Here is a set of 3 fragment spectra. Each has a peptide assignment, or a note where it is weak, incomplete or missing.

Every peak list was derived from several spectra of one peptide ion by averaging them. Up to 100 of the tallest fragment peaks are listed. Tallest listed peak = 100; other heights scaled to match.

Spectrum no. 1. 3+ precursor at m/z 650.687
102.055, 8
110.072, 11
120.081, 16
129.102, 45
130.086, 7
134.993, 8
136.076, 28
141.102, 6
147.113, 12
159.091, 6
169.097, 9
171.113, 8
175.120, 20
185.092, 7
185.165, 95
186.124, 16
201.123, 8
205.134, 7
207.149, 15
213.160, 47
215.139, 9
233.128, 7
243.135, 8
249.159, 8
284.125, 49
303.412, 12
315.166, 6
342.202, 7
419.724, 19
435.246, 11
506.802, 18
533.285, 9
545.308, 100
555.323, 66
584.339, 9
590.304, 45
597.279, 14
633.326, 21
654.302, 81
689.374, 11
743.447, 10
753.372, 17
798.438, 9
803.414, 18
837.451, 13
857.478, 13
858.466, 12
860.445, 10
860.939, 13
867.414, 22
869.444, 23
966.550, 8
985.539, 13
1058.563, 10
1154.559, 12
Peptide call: LVEGGVKITSVNVGGM(+15.99)AFR
Estimated probability: 99%
Formula: C85H144N24O26S; Share of listed intensity explained: 46%
Marked peaks: 102.055: imm. E, 120.081: imm. F, 175.120: y1, 185.165: a2, 213.160: b2, 215.139: int IT, 342.202: b3, 533.285: y5-CH4SO, 590.304: y6-CH4SO, 597.279: y5, 654.302: y6, 689.374: y13-H2O^2, 753.372: y7, 803.414: y8-CH4SO, 837.451: y17-CH4SO^2, 860.445: y17-H2O^2, 860.939: y17-NH3^2, 867.414: y8, 869.444: y17^2, 966.550: b10-H2O, 1154.559: y11

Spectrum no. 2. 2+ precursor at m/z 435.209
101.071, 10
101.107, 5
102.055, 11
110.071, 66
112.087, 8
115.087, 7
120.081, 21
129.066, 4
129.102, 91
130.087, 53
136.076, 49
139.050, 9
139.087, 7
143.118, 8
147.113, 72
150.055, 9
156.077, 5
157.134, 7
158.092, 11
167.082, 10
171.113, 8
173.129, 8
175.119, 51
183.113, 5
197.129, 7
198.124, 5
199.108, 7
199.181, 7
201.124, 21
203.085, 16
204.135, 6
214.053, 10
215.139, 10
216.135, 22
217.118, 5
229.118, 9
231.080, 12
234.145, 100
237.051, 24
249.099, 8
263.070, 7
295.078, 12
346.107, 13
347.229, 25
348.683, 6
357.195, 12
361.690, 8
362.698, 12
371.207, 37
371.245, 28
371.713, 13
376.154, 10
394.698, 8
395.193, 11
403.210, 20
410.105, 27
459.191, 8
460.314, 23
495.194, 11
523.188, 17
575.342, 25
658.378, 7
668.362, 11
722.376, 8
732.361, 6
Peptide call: M(+15.99)M(+15.99)DLISK
Estimated probability: 99%
Formula: C35H64N8O13S2; Share of listed intensity explained: 49%
Marked peaks: 101.107: imm. K, 129.102: y1-H2O, 130.087: y1-NH3, 147.113: y1, 216.135: y2-H2O, 217.118: y2-NH3, 231.080: b2-CH4SO, 234.145: y2, 295.078: b2, 346.107: b3-CH4SO, 347.229: y3, 361.690: y6^2, 376.154: int M(+15.99)DL, 403.210: parent-CH4SO^2, 410.105: b3, 459.191: b4-CH4SO, 460.314: y4, 495.194: a4, 523.188: b4, 575.342: y5, 658.378: y6-CH4SO, 722.376: y6

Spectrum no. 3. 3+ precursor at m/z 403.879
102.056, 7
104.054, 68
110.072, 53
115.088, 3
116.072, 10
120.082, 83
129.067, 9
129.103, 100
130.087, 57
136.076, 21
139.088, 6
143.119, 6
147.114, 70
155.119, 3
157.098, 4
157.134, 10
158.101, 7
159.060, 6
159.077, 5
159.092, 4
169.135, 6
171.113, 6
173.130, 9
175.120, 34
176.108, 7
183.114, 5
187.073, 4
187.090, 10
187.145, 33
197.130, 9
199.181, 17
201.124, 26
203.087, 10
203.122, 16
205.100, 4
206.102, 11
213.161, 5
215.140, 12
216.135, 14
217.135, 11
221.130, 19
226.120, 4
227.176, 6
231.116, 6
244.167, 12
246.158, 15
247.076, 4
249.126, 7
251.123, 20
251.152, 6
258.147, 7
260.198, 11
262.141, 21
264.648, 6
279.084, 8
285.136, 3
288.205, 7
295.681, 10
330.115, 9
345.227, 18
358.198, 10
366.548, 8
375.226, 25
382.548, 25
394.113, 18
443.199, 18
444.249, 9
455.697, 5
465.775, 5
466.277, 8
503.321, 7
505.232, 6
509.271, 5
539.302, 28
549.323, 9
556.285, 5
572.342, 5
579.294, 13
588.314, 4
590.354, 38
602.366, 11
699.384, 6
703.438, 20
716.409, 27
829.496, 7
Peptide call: M(+15.99)MDLISKIDK
Estimated probability: 65%
Other possibilities: MM(+15.99)DLISKIDK - 30%
Marked peaks (first sequence): 104.054: imm. M, 129.103: y1-H2O, 130.087: y1-NH3, 147.114: y1, 262.141: y2, 279.084: b2, 295.681: y5^2, 330.115: b3-CH4SO, 358.198: y3-NH3, 375.226: y3, 382.548: parent-CH4SO^3, 394.113: b3, 443.199: b4-CH4SO, 444.249: int SKID, 466.277: y8^2, 503.321: y4, 556.285: b5-CH4SO, 572.342: y5-H2O, 590.354: y5, 703.438: y6

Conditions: The analysed material came from Escherichia coli. Acquired with HCD fragmentation.